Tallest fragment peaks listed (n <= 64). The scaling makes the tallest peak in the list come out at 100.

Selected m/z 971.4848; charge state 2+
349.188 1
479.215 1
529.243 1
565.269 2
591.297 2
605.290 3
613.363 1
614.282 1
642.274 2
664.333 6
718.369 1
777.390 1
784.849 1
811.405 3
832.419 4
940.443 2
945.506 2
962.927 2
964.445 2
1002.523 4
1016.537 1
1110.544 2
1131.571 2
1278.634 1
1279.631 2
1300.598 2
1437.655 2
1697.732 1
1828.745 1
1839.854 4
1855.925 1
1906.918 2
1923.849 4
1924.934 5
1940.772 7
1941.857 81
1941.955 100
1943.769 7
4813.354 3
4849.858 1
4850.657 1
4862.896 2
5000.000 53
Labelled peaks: 605.290 -> y5 | 718.369 -> y6 | 832.419 -> y7 | 945.506 -> y8 | 1002.523 -> y9 | 1131.571 -> y10 | 1278.634 -> y11 | 349.188 -> b3 | 565.269 -> b5 | 664.333 -> b6 | 811.405 -> b7 | 940.443 -> b8 | 1110.544 -> b10 | 1941.955 -> precursor | 1279.631 -> y11 M+1
Peptide candidates:
- GKYSEVFEGINITNNEK, probability 0.90
Chemical formula: C85H132N22O30
Share of listed intensity explained: 41%
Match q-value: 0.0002
Observed mass: 1940.955 Da
Residues whose order the peaks leave open: G1-Y3, S4-E5, T13-K17

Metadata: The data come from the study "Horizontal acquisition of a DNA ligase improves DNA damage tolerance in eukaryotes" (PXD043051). Sample species: Adineta vaga. Experimental condition: material: whole animal soluble protein extract. Digestion protease: trypsin. MS/MS acquired on timsTOF Pro.